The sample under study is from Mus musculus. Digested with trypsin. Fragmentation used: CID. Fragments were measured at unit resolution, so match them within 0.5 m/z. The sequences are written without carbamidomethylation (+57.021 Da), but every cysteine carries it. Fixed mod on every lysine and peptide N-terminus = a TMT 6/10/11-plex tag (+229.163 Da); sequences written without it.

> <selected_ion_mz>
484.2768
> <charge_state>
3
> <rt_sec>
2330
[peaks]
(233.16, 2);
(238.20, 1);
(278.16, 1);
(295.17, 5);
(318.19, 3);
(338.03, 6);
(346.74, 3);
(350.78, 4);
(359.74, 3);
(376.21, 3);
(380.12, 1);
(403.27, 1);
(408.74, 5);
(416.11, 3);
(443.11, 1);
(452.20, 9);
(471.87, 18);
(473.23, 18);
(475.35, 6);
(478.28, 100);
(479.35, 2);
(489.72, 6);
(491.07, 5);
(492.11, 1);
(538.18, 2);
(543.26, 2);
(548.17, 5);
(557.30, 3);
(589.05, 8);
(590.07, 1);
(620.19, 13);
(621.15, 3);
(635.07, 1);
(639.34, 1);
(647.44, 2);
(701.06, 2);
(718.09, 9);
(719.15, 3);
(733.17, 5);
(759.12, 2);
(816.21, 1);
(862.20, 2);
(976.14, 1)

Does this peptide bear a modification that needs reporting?
None.

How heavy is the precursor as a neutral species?
1449.809 Da, calculated as (m/z − 1.00728) × 3.

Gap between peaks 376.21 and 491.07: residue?
The difference is 114.86, which corresponds to aspartate (D), residue mass 115.03.

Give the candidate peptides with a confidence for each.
{"VSTELGSGDK": 0.99}

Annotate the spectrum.
ion	m/z
y4^2	318.19
y5^2	346.74
y1	376.21
b6^2	408.74
b2	416.11
b7^2	452.20
b8-18^2	471.87
y2-18	473.23
precursor-18^3	478.28
y2	491.07
y2 isotope	492.11
b9^2	538.18
y3	548.17